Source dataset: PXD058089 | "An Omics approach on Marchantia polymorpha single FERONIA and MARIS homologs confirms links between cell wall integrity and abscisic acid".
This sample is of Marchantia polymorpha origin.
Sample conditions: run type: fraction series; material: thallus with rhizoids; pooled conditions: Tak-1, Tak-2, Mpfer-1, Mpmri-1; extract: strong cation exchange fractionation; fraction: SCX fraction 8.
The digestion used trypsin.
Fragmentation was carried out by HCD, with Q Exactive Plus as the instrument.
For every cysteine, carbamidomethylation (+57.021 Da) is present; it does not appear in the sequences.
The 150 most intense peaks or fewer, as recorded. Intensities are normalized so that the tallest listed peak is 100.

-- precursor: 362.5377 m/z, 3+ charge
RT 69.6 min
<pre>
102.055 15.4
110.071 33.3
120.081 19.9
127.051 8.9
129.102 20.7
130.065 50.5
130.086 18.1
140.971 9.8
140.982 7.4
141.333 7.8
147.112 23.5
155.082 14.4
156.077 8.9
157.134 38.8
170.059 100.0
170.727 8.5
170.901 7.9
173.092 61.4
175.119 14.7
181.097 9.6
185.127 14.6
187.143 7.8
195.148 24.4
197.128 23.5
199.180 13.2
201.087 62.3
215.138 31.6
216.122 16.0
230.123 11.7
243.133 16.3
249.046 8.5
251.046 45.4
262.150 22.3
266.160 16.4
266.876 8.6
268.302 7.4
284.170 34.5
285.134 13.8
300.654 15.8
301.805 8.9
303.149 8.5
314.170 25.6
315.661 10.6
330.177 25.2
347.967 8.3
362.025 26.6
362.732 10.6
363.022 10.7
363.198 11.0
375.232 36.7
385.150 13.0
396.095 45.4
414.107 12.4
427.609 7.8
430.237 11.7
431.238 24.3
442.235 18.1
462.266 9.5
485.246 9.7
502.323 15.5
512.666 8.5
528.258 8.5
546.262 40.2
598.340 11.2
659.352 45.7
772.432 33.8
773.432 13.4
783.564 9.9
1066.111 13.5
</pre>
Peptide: LAELLDFHK [0.99]
Chemical formula: C51H80N12O14
Theoretical neutral mass: 1084.5917 Da
Precursor error: -0.4 ppm
Residues whose order the peaks leave open: L1-A2
Interpreted peaks:
102.06: immonium E
110.07: immonium H
120.08: immonium F
129.10: y1-H2O+
130.09: y1-NH3+
147.11: y1+
157.13: a2+
185.13: b2+
216.12: y3++
266.16: y2-H2O+
284.17: y2+
314.17: b3+
330.18: y5++
431.24: y3+
442.24: y7-H2O++
528.26: y4-H2O+
546.26: y4+
659.35: y5+
772.43: y6+
773.43: y6+ M+1